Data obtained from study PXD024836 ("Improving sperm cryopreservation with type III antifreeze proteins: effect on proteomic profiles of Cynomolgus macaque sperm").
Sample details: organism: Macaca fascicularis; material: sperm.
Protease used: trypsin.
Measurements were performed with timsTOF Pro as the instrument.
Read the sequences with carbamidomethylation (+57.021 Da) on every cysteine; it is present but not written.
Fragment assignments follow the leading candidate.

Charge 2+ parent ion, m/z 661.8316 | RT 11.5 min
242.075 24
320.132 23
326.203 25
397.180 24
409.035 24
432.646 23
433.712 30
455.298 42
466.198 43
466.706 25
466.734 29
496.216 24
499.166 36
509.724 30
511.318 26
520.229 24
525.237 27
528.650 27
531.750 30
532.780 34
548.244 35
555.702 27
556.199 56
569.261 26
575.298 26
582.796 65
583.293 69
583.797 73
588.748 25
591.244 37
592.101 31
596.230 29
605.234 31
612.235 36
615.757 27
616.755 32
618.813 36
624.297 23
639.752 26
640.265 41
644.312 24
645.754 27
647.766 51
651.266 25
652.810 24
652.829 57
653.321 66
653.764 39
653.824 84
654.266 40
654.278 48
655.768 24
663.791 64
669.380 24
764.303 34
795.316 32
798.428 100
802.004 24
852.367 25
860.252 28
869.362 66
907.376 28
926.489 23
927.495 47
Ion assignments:
y5 511.32
y7 +AS 669.38
y8 +E 798.43
y9 +Q 926.49
y11 2+ +TH 582.80
b4 397.18
b5 +Q 525.24
b6 +E 654.28
b9 +ASG 869.36
b8-NH3 795.32
parent-H2O 2+ 652.83
parent-NH3 2+ 653.32
HQEA internal 466.20
y11 2+ M+1 583.29
y11 2+ M+2 583.80
parent-NH3 2+ M+1 653.82
Shortlist: {"SATHQEASGPPLK": "99%"}
Modifications: none
Formula: C56H91N17O20
Theoretical neutral mass: 1321.6626 Da
Precursor mass error: -10.6 ppm
Share of listed intensity explained: 36%
Bond coverage: 6 of 12
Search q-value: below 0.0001
Measured neutral mass: 1321.649 Da
Peptide ends: one end was not made by the enzyme